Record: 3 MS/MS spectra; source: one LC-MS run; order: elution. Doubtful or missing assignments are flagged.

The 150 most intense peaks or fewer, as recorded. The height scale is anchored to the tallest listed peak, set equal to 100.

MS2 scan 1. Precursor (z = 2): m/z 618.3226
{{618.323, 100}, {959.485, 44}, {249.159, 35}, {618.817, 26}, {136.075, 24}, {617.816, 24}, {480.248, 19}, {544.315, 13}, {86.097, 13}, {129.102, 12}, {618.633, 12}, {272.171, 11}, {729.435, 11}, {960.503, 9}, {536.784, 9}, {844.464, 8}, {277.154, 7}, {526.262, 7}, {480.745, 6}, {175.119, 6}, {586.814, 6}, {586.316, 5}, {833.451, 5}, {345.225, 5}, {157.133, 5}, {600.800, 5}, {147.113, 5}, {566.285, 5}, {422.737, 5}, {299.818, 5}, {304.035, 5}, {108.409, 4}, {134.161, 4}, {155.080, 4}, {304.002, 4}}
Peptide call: YIDDGKAQGIR
Assignment confidence: 0.99
Interpreted peaks: 175.119 is y1 | 345.225 is y3 | 544.315 is y5 | 729.435 is y7 | 844.464 is y8 | 422.737 is y8^2+ | 959.485 is y9 | 480.248 is y9^2+ | 536.784 is y10^2+ | 277.154 is b2 | 249.159 is a2 | 618.323 is precursor^2+ | 86.097 is imm(L/I) | 136.075 is imm(Y) | 480.745 is y9^2+ isotope

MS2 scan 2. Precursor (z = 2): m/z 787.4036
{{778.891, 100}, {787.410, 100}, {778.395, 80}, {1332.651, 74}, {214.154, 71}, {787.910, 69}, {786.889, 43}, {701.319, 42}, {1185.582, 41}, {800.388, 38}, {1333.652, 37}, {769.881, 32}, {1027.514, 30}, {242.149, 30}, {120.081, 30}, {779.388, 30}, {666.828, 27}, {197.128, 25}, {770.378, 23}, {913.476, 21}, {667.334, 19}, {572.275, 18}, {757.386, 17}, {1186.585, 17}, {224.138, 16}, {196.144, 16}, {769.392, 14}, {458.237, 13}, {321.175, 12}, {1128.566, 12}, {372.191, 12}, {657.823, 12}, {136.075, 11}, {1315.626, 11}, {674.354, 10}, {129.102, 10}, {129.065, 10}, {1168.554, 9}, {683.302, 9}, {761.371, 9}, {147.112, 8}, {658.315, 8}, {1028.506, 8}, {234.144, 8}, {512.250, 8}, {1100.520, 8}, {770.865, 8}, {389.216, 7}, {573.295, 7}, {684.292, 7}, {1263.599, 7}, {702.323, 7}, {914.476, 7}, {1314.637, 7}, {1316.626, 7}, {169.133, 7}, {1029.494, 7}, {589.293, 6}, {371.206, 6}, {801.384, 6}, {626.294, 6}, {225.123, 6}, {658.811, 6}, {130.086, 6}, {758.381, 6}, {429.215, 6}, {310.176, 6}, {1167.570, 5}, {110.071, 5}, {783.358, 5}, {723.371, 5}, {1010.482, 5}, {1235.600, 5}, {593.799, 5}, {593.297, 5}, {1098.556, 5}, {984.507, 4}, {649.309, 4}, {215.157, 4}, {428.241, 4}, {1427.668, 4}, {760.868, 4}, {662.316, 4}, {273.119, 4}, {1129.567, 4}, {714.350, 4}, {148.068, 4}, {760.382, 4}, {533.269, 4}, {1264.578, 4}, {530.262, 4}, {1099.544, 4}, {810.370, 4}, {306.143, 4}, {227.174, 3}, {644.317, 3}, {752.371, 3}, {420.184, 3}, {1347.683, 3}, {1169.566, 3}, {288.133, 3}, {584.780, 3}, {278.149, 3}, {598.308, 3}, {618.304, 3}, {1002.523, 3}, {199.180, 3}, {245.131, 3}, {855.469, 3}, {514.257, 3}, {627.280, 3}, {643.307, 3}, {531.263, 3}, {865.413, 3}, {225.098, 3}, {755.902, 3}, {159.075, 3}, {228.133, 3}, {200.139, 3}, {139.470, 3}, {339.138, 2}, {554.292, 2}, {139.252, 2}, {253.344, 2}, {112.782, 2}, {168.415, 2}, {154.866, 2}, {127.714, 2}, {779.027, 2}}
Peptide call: no peptide assigned

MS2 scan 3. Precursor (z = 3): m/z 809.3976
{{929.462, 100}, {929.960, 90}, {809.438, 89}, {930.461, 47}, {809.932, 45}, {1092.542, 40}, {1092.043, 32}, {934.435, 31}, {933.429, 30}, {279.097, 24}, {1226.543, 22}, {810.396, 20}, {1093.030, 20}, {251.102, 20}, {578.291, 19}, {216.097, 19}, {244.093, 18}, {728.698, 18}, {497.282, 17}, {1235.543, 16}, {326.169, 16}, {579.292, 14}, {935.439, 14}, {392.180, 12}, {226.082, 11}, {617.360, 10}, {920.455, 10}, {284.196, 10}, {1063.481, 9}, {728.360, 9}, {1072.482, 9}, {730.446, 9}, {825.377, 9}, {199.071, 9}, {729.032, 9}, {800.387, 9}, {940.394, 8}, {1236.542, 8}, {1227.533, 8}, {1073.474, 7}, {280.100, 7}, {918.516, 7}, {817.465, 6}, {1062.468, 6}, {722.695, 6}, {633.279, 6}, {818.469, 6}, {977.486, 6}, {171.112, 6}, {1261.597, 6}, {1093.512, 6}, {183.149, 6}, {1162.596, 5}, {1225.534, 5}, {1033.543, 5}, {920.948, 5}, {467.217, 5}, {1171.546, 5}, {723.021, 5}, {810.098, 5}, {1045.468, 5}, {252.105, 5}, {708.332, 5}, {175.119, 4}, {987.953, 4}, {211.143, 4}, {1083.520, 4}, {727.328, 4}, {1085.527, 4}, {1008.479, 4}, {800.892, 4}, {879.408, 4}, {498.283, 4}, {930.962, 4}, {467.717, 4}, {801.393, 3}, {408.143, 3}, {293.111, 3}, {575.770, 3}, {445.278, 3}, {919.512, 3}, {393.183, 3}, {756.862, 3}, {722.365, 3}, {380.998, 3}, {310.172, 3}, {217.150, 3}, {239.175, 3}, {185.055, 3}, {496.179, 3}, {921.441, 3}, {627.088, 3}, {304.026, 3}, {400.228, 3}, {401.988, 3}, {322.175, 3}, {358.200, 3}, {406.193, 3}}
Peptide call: NEPLDPRPSEEEDTSLTANALK
Assignment confidence: 0.90
Interpreted peaks: 445.278 is y4 | 617.360 is y6 | 730.446 is y7 | 918.516 is y9 | 1033.543 is y10 | 1162.596 is y11 | 929.462 is y17^2+ | 1092.043 is y20^2+ | 728.360 is y20^3+ | 244.093 is b2 | 920.455 is y17-18^2+ | 1083.520 is y20-17^2+ | 226.082 is b2-18 | 216.097 is a2 | 326.169 is int PLD | 728.698 is y20^3+ isotope | 729.032 is y20^3+ 2nd isotope | 919.512 is y9 isotope | 929.960 is y17^2+ isotope | 930.461 is y17^2+ 2nd isotope | 930.962 is y17^2+ 3rd isotope | 1092.542 is y20^2+ isotope

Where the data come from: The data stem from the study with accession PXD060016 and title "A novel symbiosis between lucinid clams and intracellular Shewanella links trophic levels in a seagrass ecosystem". Gill proteins extracted in SDT buffer and digested with trypsin by FASP; 800 ng of peptides separated on a 75 cm C18 column with a 140 min gradient; Q Exactive HF data-dependent top-15 HCD acquisition. Sample conditions: organism: Loripes orbiculatus with symbionts (Candidatus Thiodiazotropha taylori, Shewanella sp.); material: gill tissue; setting: intertidal seagrass sediment. Digestion protease: trypsin. MS instrument: Q Exactive HF | fragmentation: HCD.